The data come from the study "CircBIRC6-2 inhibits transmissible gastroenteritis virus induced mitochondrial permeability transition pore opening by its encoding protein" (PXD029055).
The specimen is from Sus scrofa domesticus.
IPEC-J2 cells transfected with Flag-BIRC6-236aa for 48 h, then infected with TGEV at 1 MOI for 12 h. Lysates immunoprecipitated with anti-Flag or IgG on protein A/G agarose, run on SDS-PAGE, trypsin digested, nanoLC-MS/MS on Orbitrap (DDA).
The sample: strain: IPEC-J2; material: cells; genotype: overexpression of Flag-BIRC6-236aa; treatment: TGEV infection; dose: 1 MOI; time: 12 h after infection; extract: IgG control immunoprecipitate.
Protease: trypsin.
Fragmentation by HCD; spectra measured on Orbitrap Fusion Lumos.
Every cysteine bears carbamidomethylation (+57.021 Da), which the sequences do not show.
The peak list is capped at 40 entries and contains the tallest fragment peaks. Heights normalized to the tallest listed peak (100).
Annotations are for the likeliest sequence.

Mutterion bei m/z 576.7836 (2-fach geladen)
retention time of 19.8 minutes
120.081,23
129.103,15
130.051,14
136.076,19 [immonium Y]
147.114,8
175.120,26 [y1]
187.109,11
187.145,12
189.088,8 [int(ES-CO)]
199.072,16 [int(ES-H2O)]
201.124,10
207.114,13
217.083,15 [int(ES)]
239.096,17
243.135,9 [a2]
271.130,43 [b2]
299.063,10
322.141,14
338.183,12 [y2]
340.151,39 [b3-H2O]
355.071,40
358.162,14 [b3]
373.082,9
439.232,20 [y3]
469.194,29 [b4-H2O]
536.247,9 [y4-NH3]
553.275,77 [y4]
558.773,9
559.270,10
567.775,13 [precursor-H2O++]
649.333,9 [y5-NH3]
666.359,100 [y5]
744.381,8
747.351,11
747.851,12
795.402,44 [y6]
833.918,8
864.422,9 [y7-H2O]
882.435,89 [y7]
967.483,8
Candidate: (+27.99)-LESEINTYR [high, 90%]
Modifications: formylation on the N-terminus
Monoisotopic mass: 1151.5459 Da
Bonds covered: 7 of 8
Precursor neutral mass: 1151.553 Da
Residues the ladder does not order: L1-E2